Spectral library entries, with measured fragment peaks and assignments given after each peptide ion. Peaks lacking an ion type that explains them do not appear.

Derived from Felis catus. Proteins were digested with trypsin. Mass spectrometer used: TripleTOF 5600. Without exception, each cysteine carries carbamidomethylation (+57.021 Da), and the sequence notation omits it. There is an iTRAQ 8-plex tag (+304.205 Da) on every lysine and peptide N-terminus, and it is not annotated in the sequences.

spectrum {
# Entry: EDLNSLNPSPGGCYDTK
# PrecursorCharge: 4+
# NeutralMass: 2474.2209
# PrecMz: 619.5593
136.076;53(immonium Y) 212.104;29(internal PGG) 372.133;15(internal PGGC) 434.253;31(b1) 451.316;38(y1) 531.278;10(b2-H2O)
549.281;100(b2) 552.367;32(y2) 601.296;10(y8++) 634.373;12(a3) 649.379;10(y3-H2O) 662.375;33(b3)
667.395;23(y3) 776.402;46(b4) 830.443;9(y4) 835.447;16(a5) 845.434;12(b5-H2O) 863.435;30(b5)
976.528;16(b6)
}
Assignment confidence: very strong

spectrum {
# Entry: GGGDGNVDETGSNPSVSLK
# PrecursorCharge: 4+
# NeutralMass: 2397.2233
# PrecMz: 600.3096
362.235;14(b1) 451.320;100(y1) 564.405;12(y2) 591.300;23(b4) 648.322;32(b5) 651.422;20(y3)
734.371;21(a6) 750.517;11(y4) 762.354;21(b6) 976.458;17(b8)
}
Assignment confidence: very strong

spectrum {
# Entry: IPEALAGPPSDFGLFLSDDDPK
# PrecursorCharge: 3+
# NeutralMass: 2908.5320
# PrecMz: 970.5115
390.299;10(a1) 418.298;100(b1) 451.310;35(y1) 548.373;81(y2) 644.395;16(b3) 715.427;18(b4)
828.508;27(b5) 893.437;13(y5) 899.559;30(b6) 956.582;47(b7) 980.497;23(y6) 1352.745;8(b11)
}
Assignment confidence: very strong

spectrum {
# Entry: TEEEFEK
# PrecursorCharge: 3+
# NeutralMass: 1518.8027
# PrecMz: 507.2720
102.055;26(immonium E) 241.083;20(internal EE-H2O) 249.124;24(internal EF-CO) 259.093;12(internal EE) 277.120;5(internal EF) 305.211;19(whole tag)
406.255;36(b1) 451.317;100(y1) 517.293;15(b2-H2O) 535.301;67(b2) 562.346;31(y2-H2O) 580.359;61(y2)
636.353;20(a3) 664.341;98(b3) 727.424;14(y3) 765.387;26(a4) 775.373;9(b4-H2O) 793.390;78(b4)
940.460;7(b5)
}
Assignment confidence: very strong

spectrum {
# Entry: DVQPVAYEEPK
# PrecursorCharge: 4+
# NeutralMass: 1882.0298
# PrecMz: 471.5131
136.075;20(immonium Y) 268.165;10(internal PVA) 420.238;100(b1) 451.315;37(y1) 491.309;9(a2) 519.303;22(b2)
548.373;12(y2) 619.375;9(a3) 629.359;8(b3-H2O) 647.368;33(b3)
}
Assignment confidence: very strong

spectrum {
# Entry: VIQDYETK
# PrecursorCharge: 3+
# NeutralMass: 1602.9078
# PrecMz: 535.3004
136.076;96(immonium Y) 357.176;9(internal IQD) 376.285;25(a1) 404.274;100(b1) 451.317;67(y1) 517.367;36(b2)
552.366;39(y2) 645.433;19(b3) 663.391;11(y3-H2O) 681.411;12(y3) 760.449;42(b4) 923.502;12(b5)
}
Assignment confidence: strong